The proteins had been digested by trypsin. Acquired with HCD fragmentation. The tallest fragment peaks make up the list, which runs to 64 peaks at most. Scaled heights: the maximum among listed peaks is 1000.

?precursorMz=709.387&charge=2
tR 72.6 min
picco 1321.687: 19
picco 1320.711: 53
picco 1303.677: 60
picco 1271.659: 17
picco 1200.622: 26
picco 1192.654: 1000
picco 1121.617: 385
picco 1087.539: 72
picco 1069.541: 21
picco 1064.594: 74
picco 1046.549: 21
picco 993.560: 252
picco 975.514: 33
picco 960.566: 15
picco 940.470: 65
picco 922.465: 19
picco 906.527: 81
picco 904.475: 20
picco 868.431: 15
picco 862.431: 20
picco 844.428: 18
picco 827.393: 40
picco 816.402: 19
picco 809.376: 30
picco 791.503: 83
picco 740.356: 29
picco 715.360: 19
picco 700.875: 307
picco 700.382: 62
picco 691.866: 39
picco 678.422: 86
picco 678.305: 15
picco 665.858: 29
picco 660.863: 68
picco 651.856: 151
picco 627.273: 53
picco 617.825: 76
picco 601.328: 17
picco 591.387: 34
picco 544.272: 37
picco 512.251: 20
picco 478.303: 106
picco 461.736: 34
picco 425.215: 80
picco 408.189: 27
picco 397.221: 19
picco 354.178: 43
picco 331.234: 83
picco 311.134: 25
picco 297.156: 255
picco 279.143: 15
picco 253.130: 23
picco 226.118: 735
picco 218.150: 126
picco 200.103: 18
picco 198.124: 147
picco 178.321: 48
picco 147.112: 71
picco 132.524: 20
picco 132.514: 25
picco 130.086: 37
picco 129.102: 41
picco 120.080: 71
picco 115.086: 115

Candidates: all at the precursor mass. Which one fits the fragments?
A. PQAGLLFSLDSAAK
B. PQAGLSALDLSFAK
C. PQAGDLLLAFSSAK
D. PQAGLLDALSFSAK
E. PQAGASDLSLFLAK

(E)
b and y ions that find a matching peak: 12 for A, 13 for B, 12 for C, 12 for D and 26 for E.

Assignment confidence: 99%
Peak annotations: 120.080 = imm(F), 129.102 = y1-H2O, 130.086 = y1-NH3, 147.112 = y1, 198.124 = a2, 200.103 = int(QA), 218.150 = y2, 226.118 = b2, 279.143 = b3-H2O, 297.156 = b3, 331.234 = y3, 354.178 = b4, 397.221 = a5, 408.189 = b5-NH3, 425.215 = b5, 478.303 = y4, 512.251 = b6, 591.387 = y5, 627.273 = b7, 651.856 = y13-H2O^2, 660.863 = y13^2, 678.422 = y6, 700.382 = precursor-H2O^2, 700.875 = precursor-NH3^2, 740.356 = b8, 791.503 = y7, 809.376 = b9-H2O, 827.393 = b9, 906.527 = y8, 922.465 = b10-H2O, 940.470 = b10, 993.560 = y9, 1064.594 = y10, 1069.541 = b11-H2O, 1087.539 = b11, 1121.617 = y11, 1192.654 = y12, 1200.622 = b12, 1271.659 = b13, 1303.677 = y13-NH3, 1320.711 = y13